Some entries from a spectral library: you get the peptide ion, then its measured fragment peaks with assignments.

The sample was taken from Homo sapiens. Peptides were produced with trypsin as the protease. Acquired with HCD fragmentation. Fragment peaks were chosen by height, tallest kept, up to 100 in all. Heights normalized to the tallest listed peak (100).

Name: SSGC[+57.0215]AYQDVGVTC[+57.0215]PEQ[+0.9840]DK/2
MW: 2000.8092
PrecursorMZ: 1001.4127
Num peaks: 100
147.113 3 y(1)
175.072 4 b(2)
198.087 4
214.082 6 b(3)-H2O
218.058 3 int GC[+57.0215]
227.102 2 int PE
232.074 3 int C[+57.0215]A
249.119 10
262.139 10 y(2)
285.119 4
289.096 8 int GC[+57.0215]A
292.128 3 int YQ
301.114 4
305.090 3 int SGC[+57.0215]
337.113 5
354.140 10
356.144 5 int PEQ[+0.9840]
364.127 6 a(4)
372.149 10
373.170 7 y(3)-H2O
374.111 3 b(4)-H2O
376.127 4 int SGC[+57.0215]A
391.182 7 y(3)
392.123 10 b(4)
407.156 4 int YQD
418.137 4
427.138 5
428.123 6
435.164 4 a(5)
445.149 12 b(5)-H2O
452.159 4 int GC[+57.0215]AY
463.159 18 b(5)
471.173 8 int PEQ[+0.9840]D
489.190 2
490.195 3
510.164 3
517.206 3
520.228 4 y(4)
539.189 2
563.942 5
580.218 3
581.204 4
590.201 5
591.195 3
598.226 9 a(6)
599.270 6 y(5)-H2O
608.211 9 b(6)-H2O
616.293 9
617.277 77 y(5)
626.222 16 b(6)
643.248 4
736.274 4 b(7)-H2O
737.269 4
754.280 7 b(7)
759.297 4 y(6)-H2O
760.286 7 y(6)-NH3
761.300 2
776.320 4
777.307 34 y(6)
794.314 3
851.298 5 b(8)-H2O
860.348 2 y(7)-H2O
869.307 13 b(8)
877.368 7
878.355 60 y(7)
881.344 4
923.359 4
932.363 2
933.360 3
940.387 3 a(9)
950.356 5
951.372 3
968.376 11 b(9)
976.429 2
977.422 12 y(8)
1016.439 3 y(9)-H2O
1025.402 5 b(10)
1033.463 10
1034.445 100 y(9)
1106.450 3 b(11)-H2O
1107.471 2
1124.467 7 b(11)
1132.545 4
1133.514 32 y(10)
1185.642 4
1225.515 2 b(12)
1230.523 3 y(11)-H2O
1231.529 3 y(11)-H2O isotope
1247.556 5
1248.542 50 y(11)
1358.583 6 y(12)-H2O
1359.577 24 y(12)-NH3
1375.616 3
1376.602 32 y(12)
1385.550 3 b(13)
1504.620 3
1538.675 3
1539.661 35 y(13)
1610.698 14 y(14)
1612.678 8
P(correct): 0.99

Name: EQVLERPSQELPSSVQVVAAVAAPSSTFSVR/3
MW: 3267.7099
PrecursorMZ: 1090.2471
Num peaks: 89
228.134 2 int QV
236.103 2
240.098 1 b(2)-H2O
242.150 2 int VAA
254.114 3 int PSS-H2O
258.110 2 b(2)
272.124 2 int PSS
286.149 1 int ER
289.126 1
327.204 3 int VQV
339.167 2 b(3)-H2O
343.196 1
353.181 5
357.176 2 b(3)
361.223 1 y(3)
398.238 2 int QVVA
444.208 1
452.254 1 b(4)-H2O
481.239 2
499.251 16 int PSSVQ
580.305 1
586.431 1
598.320 9 int PSSVQV
599.311 6 b(5)
612.338 2
620.268 2
655.341 6 b(11)²⁺
697.391 5
711.387 5
737.388 2 b(6)-H2O
755.401 7 b(6)
768.423 2
772.890 2
781.894 3 b(14)-H2O²⁺
819.680 1
822.919 2
831.430 3 b(15)-H2O²⁺
839.464 3
840.437 5 b(15)²⁺
863.435 1 y(8)-NH3
880.453 100 y(8)
882.470 9
883.461 2
895.461 2 b(16)-H2O²⁺
897.464 5
904.464 11 b(16)²⁺
904.961 15 b(16)²⁺ isotope
909.474 2
939.511 2
939.998 2
945.006 8 b(17)-H2O²⁺
945.493 7 b(17)-NH3²⁺
951.490 57 y(9)
953.995 20 b(17)²⁺
981.031 2
996.503 8
1003.545 8 b(18)²⁺
1004.036 14
1017.058 2
1022.528 63 y(10)
1039.050 9 b(19)²⁺
1053.535 2
1067.542 2 b(9)
1074.572 16 b(20)²⁺
1094.550 2
1121.598 33 y(11)
1124.089 2 b(21)²⁺
1124.608 4
1144.302 2
1178.568 5 b(10)-H2O
1180.617 3
1192.630 21 y(12)
1196.596 9 b(10)
1263.672 21 y(13)
1271.617 10
1291.654 9 b(11)-H2O
1292.683 8
1293.655 2
1309.677 39 b(11)
1362.736 16 y(14)
1363.756 9
1364.732 6
1452.770 2
1461.819 7 y(15)
1550.817 6
1679.860 5 b(15)
1680.871 7 b(15) isotope
1681.842 2
1694.859 2
P(correct): 0.99